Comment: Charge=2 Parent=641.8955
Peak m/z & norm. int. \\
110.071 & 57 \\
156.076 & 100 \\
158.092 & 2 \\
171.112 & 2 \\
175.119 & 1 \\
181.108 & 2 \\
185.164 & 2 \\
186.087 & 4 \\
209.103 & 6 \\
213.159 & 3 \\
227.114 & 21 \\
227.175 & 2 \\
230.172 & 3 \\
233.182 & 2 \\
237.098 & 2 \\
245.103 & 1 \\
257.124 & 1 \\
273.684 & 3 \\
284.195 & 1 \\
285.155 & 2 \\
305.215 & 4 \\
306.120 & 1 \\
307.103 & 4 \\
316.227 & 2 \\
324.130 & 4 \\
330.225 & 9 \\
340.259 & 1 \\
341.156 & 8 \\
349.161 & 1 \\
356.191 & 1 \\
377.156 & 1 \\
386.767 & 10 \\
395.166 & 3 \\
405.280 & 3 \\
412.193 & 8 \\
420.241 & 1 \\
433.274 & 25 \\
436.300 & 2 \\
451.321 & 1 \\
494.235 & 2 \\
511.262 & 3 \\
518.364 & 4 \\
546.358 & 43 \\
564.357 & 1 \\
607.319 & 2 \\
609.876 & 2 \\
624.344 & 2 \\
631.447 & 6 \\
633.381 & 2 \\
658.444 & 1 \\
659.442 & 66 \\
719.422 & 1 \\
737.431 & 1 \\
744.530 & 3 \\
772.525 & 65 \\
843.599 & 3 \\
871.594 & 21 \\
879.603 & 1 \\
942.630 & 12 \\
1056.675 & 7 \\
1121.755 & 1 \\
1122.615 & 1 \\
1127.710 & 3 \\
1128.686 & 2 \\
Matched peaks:
156.08: y1 +H
227.11: y2 +A
341.16: y3 +N
412.19: y4 +A
511.26: y5 +V
624.34: y6 +I
737.43: y7 +L
433.27: b1 +[TMTpro]-Q
546.36: b2 +L
659.44: b3 +L
772.53: b4 +I
871.59: b5 +V
942.63: b6 +A
1056.68: b7 +N
1127.71: b8 +A
209.10: y2-H2O
324.13: y3-NH3
395.17: y4-NH3
494.24: y5-NH3
607.32: y6-NH3
405.28: a1
518.36: a2
631.45: a3
744.53: a4
843.60: a5
633.38: parent-NH3²⁺
158.09: int AN-CO
171.11: int VA
185.16: int IV-CO
186.09: int AN
213.16: int IV
227.18: int LL
257.12: int ANA
284.20: int IVA
285.16: int VAN
340.26: int LLI
356.19: int VANA
110.07: immonium H
305.22: intact tag
Candidate: [TMTpro]-QLLIVANAH (0.50); or [TMTpro]-QLILVANAH (0.50)
The sequence fits with Ile and with Leu.
Observed mass: 1281.776 Da

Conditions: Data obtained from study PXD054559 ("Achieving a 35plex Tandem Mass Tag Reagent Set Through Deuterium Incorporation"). Sample source (organism): Homo sapiens. Experimental condition: material: cells. Enzyme used for proteolysis: trypsin. Frag. method: HCD.